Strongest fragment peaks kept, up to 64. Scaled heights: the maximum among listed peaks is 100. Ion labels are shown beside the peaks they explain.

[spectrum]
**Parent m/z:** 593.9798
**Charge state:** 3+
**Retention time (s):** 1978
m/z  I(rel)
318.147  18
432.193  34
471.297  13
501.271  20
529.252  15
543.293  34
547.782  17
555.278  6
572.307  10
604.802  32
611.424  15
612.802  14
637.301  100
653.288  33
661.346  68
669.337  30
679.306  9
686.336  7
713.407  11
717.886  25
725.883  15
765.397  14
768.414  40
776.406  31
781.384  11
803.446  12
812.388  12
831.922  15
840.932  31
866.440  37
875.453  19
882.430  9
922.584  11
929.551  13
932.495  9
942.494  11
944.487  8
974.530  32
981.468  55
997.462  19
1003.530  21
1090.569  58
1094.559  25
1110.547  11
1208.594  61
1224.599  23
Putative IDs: unknown
Measured neutral mass: 1778.918 Da

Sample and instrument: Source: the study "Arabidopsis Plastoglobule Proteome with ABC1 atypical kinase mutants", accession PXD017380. Sample origin: Arabidopsis thaliana. Conditions of this sample: strain: Col-0; time: 2.5 weeks growth; medium: soil, 16 hour photoperiod. Digested with trypsin. Source instrument: Q Exactive.